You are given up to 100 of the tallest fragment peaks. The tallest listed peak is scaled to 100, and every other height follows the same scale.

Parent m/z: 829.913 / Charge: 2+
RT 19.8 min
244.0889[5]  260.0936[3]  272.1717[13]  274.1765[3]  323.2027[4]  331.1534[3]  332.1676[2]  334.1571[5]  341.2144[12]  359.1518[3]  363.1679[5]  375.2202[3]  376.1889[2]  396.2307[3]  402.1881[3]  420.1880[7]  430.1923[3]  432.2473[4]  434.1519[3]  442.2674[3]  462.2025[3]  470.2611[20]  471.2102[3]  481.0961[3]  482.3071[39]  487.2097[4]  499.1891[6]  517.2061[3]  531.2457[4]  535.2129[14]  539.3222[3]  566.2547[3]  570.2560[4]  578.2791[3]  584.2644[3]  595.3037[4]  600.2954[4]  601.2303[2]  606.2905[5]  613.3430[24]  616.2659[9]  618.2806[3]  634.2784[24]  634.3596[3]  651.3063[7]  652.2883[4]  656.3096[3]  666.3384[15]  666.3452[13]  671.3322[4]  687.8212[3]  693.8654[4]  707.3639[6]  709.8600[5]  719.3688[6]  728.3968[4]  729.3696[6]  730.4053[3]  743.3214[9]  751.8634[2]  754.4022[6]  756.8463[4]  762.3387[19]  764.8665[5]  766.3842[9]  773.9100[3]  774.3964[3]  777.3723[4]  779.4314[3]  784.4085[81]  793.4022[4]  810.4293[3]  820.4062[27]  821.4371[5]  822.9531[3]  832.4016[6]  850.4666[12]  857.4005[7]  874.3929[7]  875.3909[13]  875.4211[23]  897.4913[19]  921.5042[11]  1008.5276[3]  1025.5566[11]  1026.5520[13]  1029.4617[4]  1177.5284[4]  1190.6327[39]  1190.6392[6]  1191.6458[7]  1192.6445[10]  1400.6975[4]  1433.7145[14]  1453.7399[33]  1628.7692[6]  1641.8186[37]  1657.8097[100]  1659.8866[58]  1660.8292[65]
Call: GFAGSDVQIGNMPLPR
Assignment confidence: 0.90
Matched intensity: 33%
From protein: TonB-dependent receptor (Amuc_0336, B2UMW9)
Peak assignments: 272.1717 is y2, 341.2144 is internal-VQI, 359.1518 is internal-GSDV, 363.1679 is internal-FAGS, 420.1880 is b5, 430.1923 is internal-SDVQ, 482.3071 is y4, 517.2061 is b6-18, 535.2129 is b6, 606.2905 is a7, 613.3430 is y5, 616.2659 is b7-18, 634.2784 is b7, 719.3688 is y14-17^2, 762.3387 is b8, 784.4085 is y7, 857.4005 is b9-18, 875.4211 is b9, 897.4913 is y8, 1008.5276 is y9-17, 1025.5566 is y9, 1026.5520 is y9 iso1, 1029.4617 is b11-17, 1177.5284 is b12

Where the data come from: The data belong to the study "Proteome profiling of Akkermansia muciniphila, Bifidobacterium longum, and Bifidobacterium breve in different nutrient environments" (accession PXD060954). The sample derives from Akkermansia muciniphila ATCC BAA-835. Experimental condition: strain: ATCC BAA-835; treatment: monoculture; medium: BHI base medium; material: cell pellet; time: 24 h. The protease here was trypsin. The instrument used was timsTOF Pro.